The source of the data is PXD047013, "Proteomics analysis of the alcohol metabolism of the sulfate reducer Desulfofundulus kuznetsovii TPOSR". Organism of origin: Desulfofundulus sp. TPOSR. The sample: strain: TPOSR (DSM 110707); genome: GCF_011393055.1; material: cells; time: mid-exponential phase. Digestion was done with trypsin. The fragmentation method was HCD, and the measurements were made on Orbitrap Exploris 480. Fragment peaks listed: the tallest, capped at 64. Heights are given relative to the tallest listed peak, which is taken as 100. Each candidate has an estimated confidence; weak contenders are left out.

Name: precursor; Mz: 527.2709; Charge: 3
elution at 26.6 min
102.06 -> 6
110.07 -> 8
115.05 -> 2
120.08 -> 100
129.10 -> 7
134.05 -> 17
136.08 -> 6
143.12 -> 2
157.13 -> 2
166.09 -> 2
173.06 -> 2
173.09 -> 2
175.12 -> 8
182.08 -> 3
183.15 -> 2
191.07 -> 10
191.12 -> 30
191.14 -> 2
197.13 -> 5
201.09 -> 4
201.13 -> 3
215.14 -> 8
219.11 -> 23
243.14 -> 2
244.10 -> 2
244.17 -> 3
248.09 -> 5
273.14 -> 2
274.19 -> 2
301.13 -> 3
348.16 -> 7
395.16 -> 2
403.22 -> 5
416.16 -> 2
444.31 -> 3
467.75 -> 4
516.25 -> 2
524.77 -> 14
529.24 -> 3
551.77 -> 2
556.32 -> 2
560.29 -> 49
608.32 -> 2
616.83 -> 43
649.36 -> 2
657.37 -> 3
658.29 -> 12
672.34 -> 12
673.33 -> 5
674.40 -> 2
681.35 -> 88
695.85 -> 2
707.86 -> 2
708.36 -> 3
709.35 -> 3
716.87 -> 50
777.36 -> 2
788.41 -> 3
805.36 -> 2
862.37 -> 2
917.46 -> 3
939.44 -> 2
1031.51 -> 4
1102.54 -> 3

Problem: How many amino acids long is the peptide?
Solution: The peptide is 13 residues long.

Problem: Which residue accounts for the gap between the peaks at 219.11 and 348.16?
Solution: Subtraction gives 129.05, which matches the residue mass of glutamate (E) (129.04).

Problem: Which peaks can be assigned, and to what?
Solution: 175.12 y1 +R | 444.31 y3 +RI | 674.40 y5 +TE | 403.22 y6++ +M | 467.75 y7++ +E | 524.77 y8++ +N | 560.29 y9++ +A | 616.83 y10++ +I | 681.35 y11++ +E | 716.87 y12++ +A | 219.11 b2 +FA | 348.16 b3 +E | 657.37 y5-NH3 | 788.41 y6-NH3 | 917.46 y7-NH3 | 1031.51 y8-NH3 | 516.25 y8-NH3++ | 1102.54 y9-NH3 | 551.77 y9-NH3++ | 608.32 y10-NH3++ | 672.34 y11-H2O++ | 707.86 y12-H2O++ | 191.12 a2 | 173.09 internal-AE-CO | 201.09 internal-AE | 215.14 internal-EI-CO | 243.14 internal-EI | 244.10 internal-NE | 102.06 imm(E) | 120.08 imm(F) | 708.36 y12-H2O++ iso1

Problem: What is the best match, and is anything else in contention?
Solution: FAEIANEMTERIR
Confidence in the match: firm

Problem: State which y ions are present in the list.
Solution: y1, y3, y5, y6, y7, y8, y9, y10, y11 and y12.